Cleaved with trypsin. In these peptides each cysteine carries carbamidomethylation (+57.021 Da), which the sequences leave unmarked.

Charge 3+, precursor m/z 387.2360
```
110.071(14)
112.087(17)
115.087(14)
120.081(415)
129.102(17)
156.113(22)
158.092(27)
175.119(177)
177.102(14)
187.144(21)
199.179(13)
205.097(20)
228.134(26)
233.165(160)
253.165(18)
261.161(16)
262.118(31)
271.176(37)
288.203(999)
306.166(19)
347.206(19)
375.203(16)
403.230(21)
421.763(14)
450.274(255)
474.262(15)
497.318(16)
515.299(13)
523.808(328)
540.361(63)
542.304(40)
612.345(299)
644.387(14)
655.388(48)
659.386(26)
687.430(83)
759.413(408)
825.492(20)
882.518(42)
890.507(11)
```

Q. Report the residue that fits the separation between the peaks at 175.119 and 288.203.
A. The spacing comes out at 113.084. That corresponds to leucine or isoleucine (L/I), residue mass 113.084.

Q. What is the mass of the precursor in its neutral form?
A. 1158.686 Da, calculated as (m/z − 1.00728) × 3.

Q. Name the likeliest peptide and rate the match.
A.
* IFGGLIRDIR (confident, 99%)

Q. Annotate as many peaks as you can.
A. y1 175.119, y2 288.203, y3 403.230, y7++ 421.763, y8++ 450.274, y9++ 523.808, b2 261.161, b4 375.203, y1-NH3 158.092, y2-NH3 271.176, y4-NH3 542.304, y5-NH3 655.388, y7-NH3 825.492, y8-NH3 882.518, y9-NH3++ 515.299, a2 233.165, a4 347.206, internal-FG-CO 177.102, internal-FG 205.097, internal-GGL 228.134, internal-FGG 262.118, Imm-R-NH3 112.087, Imm-F 120.081

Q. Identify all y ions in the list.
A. y1, y2, y3, y7, y8 and y9.

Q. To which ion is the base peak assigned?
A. The peak at m/z 288.203 is y2: the last 2 residues (IR), charge 1+.

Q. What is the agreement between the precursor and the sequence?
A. The expected m/z is 387.2364, making the error -1.0 ppm.